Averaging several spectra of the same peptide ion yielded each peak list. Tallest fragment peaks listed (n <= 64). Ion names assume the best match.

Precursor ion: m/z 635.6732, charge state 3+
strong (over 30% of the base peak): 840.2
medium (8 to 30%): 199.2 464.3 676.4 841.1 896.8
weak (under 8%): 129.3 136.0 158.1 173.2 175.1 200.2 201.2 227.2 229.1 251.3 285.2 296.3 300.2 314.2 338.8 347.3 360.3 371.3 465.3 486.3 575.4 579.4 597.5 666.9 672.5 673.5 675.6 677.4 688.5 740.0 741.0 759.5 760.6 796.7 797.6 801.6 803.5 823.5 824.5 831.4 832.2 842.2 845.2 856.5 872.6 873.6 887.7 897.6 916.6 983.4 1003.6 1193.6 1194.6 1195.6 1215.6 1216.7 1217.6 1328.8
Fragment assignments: 175.1 = y1 +R, 464.3 = y4 +FAA, 579.4 = y5 +D, 676.4 = y6 +P, 823.5 = y7 +F, 1193.6 = y10 +PLC[Carbamidomethyl], 597.5 = y10^2, 675.6 = y11^2 +R, 740.0 = y12^2 +E, 796.7 = y13^2 +L, 840.2 = y14^2 +S, 896.8 = y15^2 +L, 227.2 = b2 +IL, 887.7 = y15-H2O^2, 199.2 = a2, 465.3 = y4 isotope, 677.4 = y6 isotope, 824.5 = y7 isotope, 1194.6 = y10 isotope
Best candidate: ILSLERPLC[Carbamidomethyl]FPDFAAR (confidence 99%)
Modifications: carbamidomethylation on C9 | Formula: C87H137N23O23S | Monoisotopic mass: 1903.9978 Da | Backbone bonds with an ion: 11 of 15 | Order taken from the database: P7-C9, F13-A15

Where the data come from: organism=Zea mays. Fragmentation = HCD. Fragments were measured at unit resolution, so match them within 0.5 m/z.